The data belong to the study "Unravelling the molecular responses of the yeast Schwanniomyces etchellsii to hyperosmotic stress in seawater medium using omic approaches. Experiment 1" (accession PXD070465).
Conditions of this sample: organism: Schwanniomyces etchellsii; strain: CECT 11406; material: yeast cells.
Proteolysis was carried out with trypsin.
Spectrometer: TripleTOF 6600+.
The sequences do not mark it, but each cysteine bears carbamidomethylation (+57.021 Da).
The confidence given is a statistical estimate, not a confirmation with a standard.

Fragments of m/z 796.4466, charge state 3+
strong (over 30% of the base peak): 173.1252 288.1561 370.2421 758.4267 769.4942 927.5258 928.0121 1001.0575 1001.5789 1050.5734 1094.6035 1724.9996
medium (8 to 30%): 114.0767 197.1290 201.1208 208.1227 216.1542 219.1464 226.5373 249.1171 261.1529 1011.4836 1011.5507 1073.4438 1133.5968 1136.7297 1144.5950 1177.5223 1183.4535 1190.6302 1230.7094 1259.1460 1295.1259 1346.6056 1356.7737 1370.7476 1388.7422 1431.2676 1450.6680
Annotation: {"y7": 769.4942, "y12": 1356.7737, "y16": 1724.9996, "y17^2 +E": 927.5258, "y18^2 +F": 1001.0575, "y19^2 +V": 1050.5734, "b2 +SL": 201.1208, "b3 +S": 288.1561, "a2": 173.1252}
Hits: {"SLSVFEPLGTQMSIKPLIDLAK": "90%"}
Mods: none
Molecular formula: C109H183N25O32S
Precursor error: -0.1 ppm
Intensity explained: 39%
Bond coverage: 7 of 21
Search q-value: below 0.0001
Observed mass: 2386.318 Da